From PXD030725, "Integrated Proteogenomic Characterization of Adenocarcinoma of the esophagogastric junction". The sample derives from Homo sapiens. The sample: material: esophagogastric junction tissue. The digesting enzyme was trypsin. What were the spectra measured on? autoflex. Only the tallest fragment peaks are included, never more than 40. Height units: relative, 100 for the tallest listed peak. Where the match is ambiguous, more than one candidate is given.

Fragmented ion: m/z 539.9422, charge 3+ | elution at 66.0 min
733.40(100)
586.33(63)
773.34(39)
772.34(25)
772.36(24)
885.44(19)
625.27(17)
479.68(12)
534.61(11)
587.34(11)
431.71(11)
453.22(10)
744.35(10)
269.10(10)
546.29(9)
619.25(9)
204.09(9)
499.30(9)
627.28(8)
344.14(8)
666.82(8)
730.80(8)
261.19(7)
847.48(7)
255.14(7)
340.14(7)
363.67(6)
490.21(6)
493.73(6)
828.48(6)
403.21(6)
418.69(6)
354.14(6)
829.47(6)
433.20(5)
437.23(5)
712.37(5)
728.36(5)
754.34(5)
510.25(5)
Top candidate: MHAIN(deam)GFLFSNLPR - 0.95
Explained intensity: 52% | From protein: Hephaestin (HEPH, Q9BQS7) | Taxon: Homo sapiens | Observed mass: 1616.805 Da
Ion assignments: y4 at 499.30, y5 at 586.33, y6 at 733.40, b2 at 269.10, b4 at 453.22, b6 at 625.27, b7 at 772.34, b8 at 885.44, y2-17 at 255.14, y7-18 at 828.48, b7-18 at 754.34, a7 at 744.35